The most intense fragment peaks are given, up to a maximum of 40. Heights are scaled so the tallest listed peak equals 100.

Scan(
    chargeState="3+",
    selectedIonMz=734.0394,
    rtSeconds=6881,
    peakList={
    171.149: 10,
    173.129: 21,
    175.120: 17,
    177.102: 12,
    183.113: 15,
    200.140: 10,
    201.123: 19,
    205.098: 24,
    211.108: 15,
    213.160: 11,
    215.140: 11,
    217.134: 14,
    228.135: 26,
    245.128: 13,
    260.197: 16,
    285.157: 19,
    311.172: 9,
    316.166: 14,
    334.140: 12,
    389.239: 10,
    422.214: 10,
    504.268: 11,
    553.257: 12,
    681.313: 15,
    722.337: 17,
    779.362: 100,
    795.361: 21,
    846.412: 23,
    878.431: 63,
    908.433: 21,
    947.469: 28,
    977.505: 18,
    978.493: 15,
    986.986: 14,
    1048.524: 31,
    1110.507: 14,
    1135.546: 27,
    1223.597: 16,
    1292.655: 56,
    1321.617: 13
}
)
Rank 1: INGAMNGHLPFAVVGSMDEIK
Confidence: 0.99
Also possible: none in contention
Modified residues: none; Elemental formula: C96H154N26O29S2; Explained intensity: 66%; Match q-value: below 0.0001; Precursor neutral mass: 2199.096 Da
Peak annotations: a2 200.14, b2-NH3 211.11, int(PF-CO) 217.13, b2 228.14, int(PF) 245.13, y2 260.20, b3 285.16, int(PFA) 316.17, y3 389.24, int(NGHL) 422.21, y4 504.27, y6 722.34, y7 779.36, b8 795.36, y8 878.43, b9 908.43, y9 977.51, y19^2 986.99, y10 1048.52, b11-NH3 1135.55, b12 1223.60, y12 1292.66

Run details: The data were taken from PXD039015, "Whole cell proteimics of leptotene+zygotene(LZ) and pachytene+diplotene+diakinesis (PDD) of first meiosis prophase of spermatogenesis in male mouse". Source organism: Mus musculus. For digestion, trypsin was used. Mass spectrometer Q Exactive Plus, fragmentation HCD.